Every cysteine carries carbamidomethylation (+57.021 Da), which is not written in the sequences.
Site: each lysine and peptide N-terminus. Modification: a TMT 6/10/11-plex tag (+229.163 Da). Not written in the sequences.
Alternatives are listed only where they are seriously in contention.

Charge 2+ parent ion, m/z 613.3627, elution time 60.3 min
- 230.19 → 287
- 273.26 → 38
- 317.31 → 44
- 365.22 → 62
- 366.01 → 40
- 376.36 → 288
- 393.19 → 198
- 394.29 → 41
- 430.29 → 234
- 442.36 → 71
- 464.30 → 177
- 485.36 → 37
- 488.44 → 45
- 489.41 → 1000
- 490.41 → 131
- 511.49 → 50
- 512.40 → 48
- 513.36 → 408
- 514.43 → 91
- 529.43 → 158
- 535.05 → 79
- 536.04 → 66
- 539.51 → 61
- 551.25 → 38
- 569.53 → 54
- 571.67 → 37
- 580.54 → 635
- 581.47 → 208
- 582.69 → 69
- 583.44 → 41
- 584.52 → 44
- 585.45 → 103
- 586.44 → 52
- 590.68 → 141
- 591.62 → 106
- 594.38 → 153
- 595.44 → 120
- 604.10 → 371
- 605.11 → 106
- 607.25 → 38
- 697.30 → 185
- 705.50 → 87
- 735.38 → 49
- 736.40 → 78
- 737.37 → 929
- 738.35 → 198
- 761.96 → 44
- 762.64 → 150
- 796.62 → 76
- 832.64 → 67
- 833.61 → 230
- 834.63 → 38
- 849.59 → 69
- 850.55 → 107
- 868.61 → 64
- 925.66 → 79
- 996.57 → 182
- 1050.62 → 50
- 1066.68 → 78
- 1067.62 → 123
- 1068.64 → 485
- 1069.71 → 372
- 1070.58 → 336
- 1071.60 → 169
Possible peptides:
1. YAGTDIK: 0.99
PTMs: only the fixed ones; Elemental formula: C50[13C]8H94N10[15N]2O16; Calculated monoisotopic mass: 1224.7120 Da; Precursor mass error: -0.9 ppm; Backbone bonds with an ion: 5 of 6; Measured neutral mass: 1224.711 Da; Order not shown by the fragments: T4-D5
Peak identities:
- 230.19 → 287 <unknown>
- 273.26 → 38 <unknown>
- 317.31 → 44 <unknown>
- 365.22 → 62 <a1+>
- 366.01 → 40 <unknown>
- 376.36 → 288 <y1+>
- 393.19 → 198 <b1+>
- 394.29 → 41 <b1+ 13C>
- 430.29 → 234 <unknown>
- 442.36 → 71 <unknown>
- 464.30 → 177 <b2+>
- 485.36 → 37 <unknown>
- 488.44 → 45 <unknown>
- 489.41 → 1000 <y2+>
- 490.41 → 131 <y2+ 13C>
- 511.49 → 50 <unknown>
- 512.40 → 48 <unknown>
- 513.36 → 408 <unknown>
- 514.43 → 91 <unknown>
- 529.43 → 158 <unknown>
- 535.05 → 79 <unknown>
- 536.04 → 66 <unknown>
- 539.51 → 61 <unknown>
- 551.25 → 38 <unknown>
- 569.53 → 54 <unknown>
- 571.67 → 37 <unknown>
- 580.54 → 635 <unknown>
- 581.47 → 208 <unknown>
- 582.69 → 69 <unknown>
- 583.44 → 41 <unknown>
- 584.52 → 44 <unknown>
- 585.45 → 103 <unknown>
- 586.44 → 52 <unknown>
- 590.68 → 141 <unknown>
- 591.62 → 106 <unknown>
- 594.38 → 153 <a4+>
- 595.44 → 120 <unknown>
- 604.10 → 371 <unknown>
- 605.11 → 106 <unknown>
- 607.25 → 38 <unknown>
- 697.30 → 185 <unknown>
- 705.50 → 87 <y4+>
- 735.38 → 49 <unknown>
- 736.40 → 78 <unknown>
- 737.37 → 929 <b5+>
- 738.35 → 198 <b5+ 13C>
- 761.96 → 44 <unknown>
- 762.64 → 150 <y5+>
- 796.62 → 76 <unknown>
- 832.64 → 67 <unknown>
- 833.61 → 230 <y6+>
- 834.63 → 38 <y6+ 13C>
- 849.59 → 69 <unknown>
- 850.55 → 107 <b6+>
- 868.61 → 64 <unknown>
- 925.66 → 79 <unknown>
- 996.57 → 182 <unknown>
- 1050.62 → 50 <unknown>
- 1066.68 → 78 <unknown>
- 1067.62 → 123 <unknown>
- 1068.64 → 485 <unknown>
- 1069.71 → 372 <unknown>
- 1070.58 → 336 <unknown>
- 1071.60 → 169 <unknown>

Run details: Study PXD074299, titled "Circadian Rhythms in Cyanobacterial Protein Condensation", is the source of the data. The sample derives from Synechococcus elongatus PCC 7942 = FACHB-805. The sample: strain: PCC 7942; time: dusk; extract: insoluble pellet fraction. Protease for the digest: trypsin. Spectra from Orbitrap Fusion Lumos, fragmentation method CID. Fragment m/z values are accurate only to about 0.5.